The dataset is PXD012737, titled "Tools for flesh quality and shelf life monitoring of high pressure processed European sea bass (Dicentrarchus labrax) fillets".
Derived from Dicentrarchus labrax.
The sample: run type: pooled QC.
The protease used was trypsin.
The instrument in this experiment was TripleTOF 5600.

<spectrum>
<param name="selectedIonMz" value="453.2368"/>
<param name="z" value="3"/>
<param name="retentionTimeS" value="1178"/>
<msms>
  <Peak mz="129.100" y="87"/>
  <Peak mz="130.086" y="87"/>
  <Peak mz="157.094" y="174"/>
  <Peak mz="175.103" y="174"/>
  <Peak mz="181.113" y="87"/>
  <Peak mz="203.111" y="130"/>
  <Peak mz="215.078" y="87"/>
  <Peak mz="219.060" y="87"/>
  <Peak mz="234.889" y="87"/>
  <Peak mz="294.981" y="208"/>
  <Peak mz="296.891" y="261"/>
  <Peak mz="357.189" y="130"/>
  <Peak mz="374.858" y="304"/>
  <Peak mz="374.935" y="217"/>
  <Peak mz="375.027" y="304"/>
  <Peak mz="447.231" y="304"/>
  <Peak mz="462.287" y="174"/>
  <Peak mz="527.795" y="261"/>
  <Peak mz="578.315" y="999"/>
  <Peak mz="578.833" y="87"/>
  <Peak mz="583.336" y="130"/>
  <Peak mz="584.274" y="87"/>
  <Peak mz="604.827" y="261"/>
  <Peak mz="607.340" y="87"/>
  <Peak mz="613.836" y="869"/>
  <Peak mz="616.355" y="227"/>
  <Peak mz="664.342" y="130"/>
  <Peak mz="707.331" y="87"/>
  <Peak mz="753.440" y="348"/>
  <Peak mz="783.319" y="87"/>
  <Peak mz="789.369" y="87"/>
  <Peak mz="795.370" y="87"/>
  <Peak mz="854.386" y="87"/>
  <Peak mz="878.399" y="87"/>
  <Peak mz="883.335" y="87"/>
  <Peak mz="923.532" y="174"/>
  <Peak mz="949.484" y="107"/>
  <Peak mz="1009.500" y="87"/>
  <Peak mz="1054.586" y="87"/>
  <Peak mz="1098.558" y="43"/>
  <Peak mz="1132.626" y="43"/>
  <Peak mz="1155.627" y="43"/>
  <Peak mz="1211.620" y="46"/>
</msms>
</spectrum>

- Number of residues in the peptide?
  Residues: 12.

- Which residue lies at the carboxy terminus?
  Lysine, written K.

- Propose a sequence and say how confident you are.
  MATMGIHNEILK, secure, 99%

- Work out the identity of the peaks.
  y10(2+) (578.315); y11(2+) (613.836); y6 (753.440); p-H2O(3+) (447.231); y9(2+) (527.795); y11-H2O(2+) (604.827); y5 (616.355); y8 (923.532); y1-NH3 (130.086); y9 (1054.586); b11 (1211.620); y10 (1155.627)

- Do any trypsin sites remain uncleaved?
  None.

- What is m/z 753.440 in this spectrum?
  The signal at m/z 753.440 is annotated y6: the last 6 residues (HNEILK), charge 1+.

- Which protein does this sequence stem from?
  Alpha-actinin-3 (A0A8C4FFA3), residues 554 to 565; number of other genes with the same peptide: 9.